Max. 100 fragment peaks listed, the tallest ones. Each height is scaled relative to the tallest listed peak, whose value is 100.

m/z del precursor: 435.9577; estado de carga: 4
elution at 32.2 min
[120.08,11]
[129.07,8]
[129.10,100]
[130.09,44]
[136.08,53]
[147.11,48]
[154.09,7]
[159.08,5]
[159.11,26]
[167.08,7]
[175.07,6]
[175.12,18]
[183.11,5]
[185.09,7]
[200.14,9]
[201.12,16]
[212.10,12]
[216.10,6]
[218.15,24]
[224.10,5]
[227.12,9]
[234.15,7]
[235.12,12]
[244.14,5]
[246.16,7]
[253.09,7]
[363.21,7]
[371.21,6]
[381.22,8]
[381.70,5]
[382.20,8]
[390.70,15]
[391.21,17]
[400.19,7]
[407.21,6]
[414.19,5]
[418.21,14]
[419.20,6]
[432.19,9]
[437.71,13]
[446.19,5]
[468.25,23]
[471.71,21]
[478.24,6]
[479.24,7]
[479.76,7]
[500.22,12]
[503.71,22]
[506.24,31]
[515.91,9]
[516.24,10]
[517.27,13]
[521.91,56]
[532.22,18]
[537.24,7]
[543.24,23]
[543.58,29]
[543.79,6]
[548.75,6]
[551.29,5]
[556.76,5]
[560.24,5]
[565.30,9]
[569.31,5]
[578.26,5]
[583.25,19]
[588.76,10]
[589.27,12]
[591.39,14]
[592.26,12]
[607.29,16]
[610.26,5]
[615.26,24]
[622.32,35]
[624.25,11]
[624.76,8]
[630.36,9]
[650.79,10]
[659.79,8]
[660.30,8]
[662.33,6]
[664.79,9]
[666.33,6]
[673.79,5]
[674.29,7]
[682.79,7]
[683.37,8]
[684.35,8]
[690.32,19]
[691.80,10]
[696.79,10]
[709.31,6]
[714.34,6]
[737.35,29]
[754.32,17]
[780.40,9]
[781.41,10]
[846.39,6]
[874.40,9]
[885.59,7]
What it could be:
1) ISRFDTM(+15.99)HDGPSYAK, 99%
Molecular formula: C75H113N21O25S
Monoisotopic mass: 1739.7937 Da
Cleavages seen: 10 of 14
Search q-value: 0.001
From protein: Neurabin-1 (Ppp1r9a, H3BJD6)
Matched peaks:
- Imm-F, 120.08
- y1-H2O, 129.10
- y1-NH3, 130.09
- Imm-Y, 136.08
- y1, 147.11
- b2-H2O, 183.11
- y2-H2O, 200.14
- b2, 201.12
- y2, 218.15
- y3, 381.22
- y8^2+, 437.71
- y4, 468.25
- int. SRFD, 506.24
- y14^3+, 543.24
- b9^2+, 560.24
- y5, 565.30
- b10^2+, 588.76
- y11-H2O^2+, 610.26
- y6, 622.32
- y7, 737.35
- y8, 874.40

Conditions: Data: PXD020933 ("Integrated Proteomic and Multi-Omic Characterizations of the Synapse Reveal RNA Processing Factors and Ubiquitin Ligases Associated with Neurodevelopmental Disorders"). The study covers Homo sapiens and Mus musculus. Conditions of this sample: material: cortex; genotype: wild type; treatment: immunoprecipitation with anti-CUL3; time: adult; extract: immunoprecipitate. For digestion, trypsin was used. The instrument in this experiment was Q Exactive; ions were fragmented by HCD.